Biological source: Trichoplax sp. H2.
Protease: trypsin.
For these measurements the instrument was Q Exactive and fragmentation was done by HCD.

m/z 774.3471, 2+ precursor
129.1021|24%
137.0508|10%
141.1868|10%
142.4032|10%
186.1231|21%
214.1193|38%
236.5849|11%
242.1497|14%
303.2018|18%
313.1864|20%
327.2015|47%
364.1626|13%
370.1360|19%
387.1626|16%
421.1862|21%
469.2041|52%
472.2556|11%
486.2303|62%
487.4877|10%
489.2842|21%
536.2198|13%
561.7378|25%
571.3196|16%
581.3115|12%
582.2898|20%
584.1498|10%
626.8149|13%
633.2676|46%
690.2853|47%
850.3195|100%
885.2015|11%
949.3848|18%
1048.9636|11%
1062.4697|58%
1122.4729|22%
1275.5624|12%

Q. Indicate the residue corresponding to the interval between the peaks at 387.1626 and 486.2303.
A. The gap amounts to 99.0677; the matching residue is valine (V) at residue mass 99.0684.

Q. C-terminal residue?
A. Lysine, written K.

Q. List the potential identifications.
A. SGQNVLVC(+57.02)GPN(+0.98)GC(+57.02)GK (confidence 98%)

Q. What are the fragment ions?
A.
364.1626,y3
421.1862,y4
536.2198,y5
633.2676,y6
690.2853,y7
850.3195,y8
949.3848,y9
1062.4697,y10
1275.5624,y12
387.1626,b4
486.2303,b5
129.1021,y1-H2O
186.1231,y2-H2O
370.1360,b4-NH3
469.2041,b5-NH3
581.3115,b6-H2O
582.2898,b6-NH3
214.1193,internal-NV
327.2015,internal-NVL
472.2556,internal-VLVC(+57.02)

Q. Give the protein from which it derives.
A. ABC transporter domain-containing protein (TRIADDRAFT_54985, B3RQH0, Trichoplax adhaerens), residues 403 to 417.